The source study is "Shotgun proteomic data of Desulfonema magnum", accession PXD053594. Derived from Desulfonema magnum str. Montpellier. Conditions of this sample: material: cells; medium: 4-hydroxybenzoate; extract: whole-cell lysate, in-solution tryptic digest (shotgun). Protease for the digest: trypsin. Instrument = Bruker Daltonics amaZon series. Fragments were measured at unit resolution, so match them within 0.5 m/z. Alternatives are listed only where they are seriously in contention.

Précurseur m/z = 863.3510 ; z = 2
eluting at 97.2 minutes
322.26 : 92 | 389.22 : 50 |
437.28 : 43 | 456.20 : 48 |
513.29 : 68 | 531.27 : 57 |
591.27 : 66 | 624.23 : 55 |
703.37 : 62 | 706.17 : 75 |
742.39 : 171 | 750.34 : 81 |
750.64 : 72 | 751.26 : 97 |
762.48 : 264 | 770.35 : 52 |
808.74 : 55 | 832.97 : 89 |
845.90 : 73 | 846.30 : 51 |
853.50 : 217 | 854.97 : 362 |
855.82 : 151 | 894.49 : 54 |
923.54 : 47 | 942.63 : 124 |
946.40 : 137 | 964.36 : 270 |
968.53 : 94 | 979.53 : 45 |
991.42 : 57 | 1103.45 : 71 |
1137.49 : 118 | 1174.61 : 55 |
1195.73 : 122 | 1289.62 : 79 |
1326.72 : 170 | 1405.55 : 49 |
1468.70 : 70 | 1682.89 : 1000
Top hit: AGEAAMGDC[+57.0215]TPIDDFR
Probability correct: 0.99
Elemental formula: C70H108N20O27S2
Mass error: -15.0 ppm
Explained intensity: 30%
Measured neutral mass: 1724.687 Da
Residues whose order the peaks leave open: A1-E3, G7-D8, C9-T10, P11-I12, F15-R16
Fragment annotation: 964.36 is b10, 762.48 is y6, 1326.72 is y11, 946.40 is b10-H2O, 1195.73 is y10, 322.26 is y2, 1289.62 is b13, 1468.70 is y13, 513.29 is b6-H2O, 703.37 is b8, 531.27 is b6, 1174.61 is b12, 437.28 is y3